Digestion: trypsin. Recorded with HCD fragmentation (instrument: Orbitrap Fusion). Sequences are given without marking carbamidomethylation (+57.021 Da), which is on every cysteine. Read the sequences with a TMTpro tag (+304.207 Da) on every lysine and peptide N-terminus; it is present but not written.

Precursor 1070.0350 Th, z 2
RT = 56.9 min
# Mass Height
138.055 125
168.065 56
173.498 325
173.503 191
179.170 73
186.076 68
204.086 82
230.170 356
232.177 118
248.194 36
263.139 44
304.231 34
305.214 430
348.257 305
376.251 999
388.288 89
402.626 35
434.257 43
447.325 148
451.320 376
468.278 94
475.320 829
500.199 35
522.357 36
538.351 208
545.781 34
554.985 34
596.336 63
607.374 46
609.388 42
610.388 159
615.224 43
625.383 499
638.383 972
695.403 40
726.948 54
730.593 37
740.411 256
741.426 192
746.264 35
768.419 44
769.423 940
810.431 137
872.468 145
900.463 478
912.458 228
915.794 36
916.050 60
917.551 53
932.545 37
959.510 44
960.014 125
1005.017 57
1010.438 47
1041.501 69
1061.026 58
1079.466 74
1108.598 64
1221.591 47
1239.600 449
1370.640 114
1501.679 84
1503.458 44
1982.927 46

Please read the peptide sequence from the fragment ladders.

The uncharged mass of the precursor at m/z 1070.0350 (2+) is 2138.055 Da.

The y series goes from the C-terminus, and its starting value is water plus a proton (19.018):
y1 451.320: +432.302 = K(+304.21)
y2 538.351: +87.031 = S
y3 625.383: +87.032 = S
y4 740.411: +115.028 = D
y6 912.458: +172.047 = maybe D + G; order not shown
y7 1041.501: +129.043 = E
y9 1239.600: +198.099 = maybe P + T; order not shown
y10 1370.640: +131.040 = M
y11 1501.679: +131.039 = M
Remainder from the last y ion to MH+: 637.38 = an open gap

The b ions, taken from the N-terminus, build up from a proton (1.007):
b1 376.251: +375.244 = A with the terminal +304.21
b2 475.320: +99.069 = V
b3 638.383: +163.063 = Y
b4 769.423: +131.040 = M
b5 900.463: +131.040 = M

Combined: AVYMM(198.099 Da)E(172.047 Da)DSSK. These steps give only the mass of each gap.

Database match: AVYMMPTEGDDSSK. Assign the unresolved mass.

198.099 Da is PT, whose residues add up to 198.100.
172.047 Da is GD, whose residues add up to 172.048.
Calculated mass 2138.052 Da; observed 2138.055 Da.

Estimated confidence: 99%
Fragment matches: internal-VY 263.139; intact tag 305.214; a1 348.257; b1 376.251; a2 447.325; y1 451.320; b2 475.320; internal-PTEGD 500.199; y2 538.351; y3-H2O 607.374; a3 610.388; internal-PTEGDD 615.224; y3 625.383; b3 638.383; y4 740.411; a4 741.426; b4 769.423; a5 872.468; b5 900.463; y6 912.458; y7 1041.501; precursor-H2O++ 1061.026; y9-H2O 1221.591; y9 1239.600; y10 1370.640; y11 1501.679